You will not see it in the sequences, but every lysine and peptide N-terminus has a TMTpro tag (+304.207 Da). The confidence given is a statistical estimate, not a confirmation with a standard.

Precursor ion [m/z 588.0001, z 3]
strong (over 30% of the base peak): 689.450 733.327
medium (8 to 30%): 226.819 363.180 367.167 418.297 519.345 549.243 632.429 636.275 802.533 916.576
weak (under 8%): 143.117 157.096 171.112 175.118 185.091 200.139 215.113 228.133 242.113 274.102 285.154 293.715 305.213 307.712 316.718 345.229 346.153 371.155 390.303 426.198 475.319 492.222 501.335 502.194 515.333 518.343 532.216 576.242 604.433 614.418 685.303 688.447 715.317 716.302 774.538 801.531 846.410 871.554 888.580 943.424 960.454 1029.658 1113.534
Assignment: ITIGLNLPSGEMGR
Estimated probability: 99%
Calculated monoisotopic mass: 1760.9779 Da
Precursor error: +0.3 ppm
Matched intensity: 92%
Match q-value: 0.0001
Annotation: {"y1": 175.118, "y3": 363.180, "y4": 492.222, "y5": 549.243, "y6": 636.275, "y7": 733.327, "y7^2": 367.167, "y8": 846.410, "y9": 960.454, "b1": 418.297, "b2": 519.345, "b3": 632.429, "b4": 689.450, "b5": 802.533, "b6": 916.576, "b7": 1029.658, "y2-17": 215.113, "y3-17": 346.153, "y5-17": 532.216, "y7-18": 715.317, "y7-17": 716.302, "y9-17": 943.424, "y11-17": 1113.534, "b2-18": 501.335, "b3-18": 614.418, "a1": 390.303, "a3": 604.433, "a5": 774.538, "a6": 888.580, "internal IG-28": 143.117, "internal PS-28": 157.096, "internal IG": 171.112, "internal PS": 185.091, "internal LN-28": 200.139, "internal LN": 228.133, "internal PSG": 242.113, "internal SGE": 274.102, "internal GLN": 285.154, "internal PSGE": 371.155, "internal PSGEM": 502.194, "tag ion": 305.213}

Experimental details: The proteins were cleaved with trypsin. Acquisition was done on Orbitrap Fusion Lumos.